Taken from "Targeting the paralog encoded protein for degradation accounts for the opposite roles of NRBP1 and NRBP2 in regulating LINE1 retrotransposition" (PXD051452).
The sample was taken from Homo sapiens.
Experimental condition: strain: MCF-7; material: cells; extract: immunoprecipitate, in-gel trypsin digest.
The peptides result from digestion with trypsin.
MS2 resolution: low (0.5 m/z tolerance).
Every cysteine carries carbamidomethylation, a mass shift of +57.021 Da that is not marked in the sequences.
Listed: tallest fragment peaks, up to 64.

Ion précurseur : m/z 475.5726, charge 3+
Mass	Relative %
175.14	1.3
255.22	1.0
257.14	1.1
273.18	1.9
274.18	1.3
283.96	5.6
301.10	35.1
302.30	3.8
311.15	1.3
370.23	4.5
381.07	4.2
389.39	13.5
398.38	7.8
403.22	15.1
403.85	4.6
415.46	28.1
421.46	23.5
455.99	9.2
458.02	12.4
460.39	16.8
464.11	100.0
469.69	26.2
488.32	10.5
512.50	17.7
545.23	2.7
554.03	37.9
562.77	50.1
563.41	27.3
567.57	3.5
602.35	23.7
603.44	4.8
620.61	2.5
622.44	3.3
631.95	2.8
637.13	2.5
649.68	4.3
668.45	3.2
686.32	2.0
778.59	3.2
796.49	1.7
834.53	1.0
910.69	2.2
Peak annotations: 175.14 y(1) | 301.10 b(2) | 370.23 y(6)(2+) | 403.22 b(7)-18(2+) | 415.46 y(11)-18(3+) | 421.46 y(11)(3+) | 455.99 y(8)(2+) | 460.39 b(8)-18(2+) | 488.32 y(4) | 512.50 y(9)(2+) | 554.03 y(10)-18(2+) | 562.77 y(10)(2+) | 602.35 y(5) | 603.44 y(5)+i | 622.44 y(11)-18(2+) | 668.45 b(6)-18 | 686.32 b(6) | 796.49 y(7)
Peptide call: YHTINGHNAE[+14.0157]VR
P(correct): 80%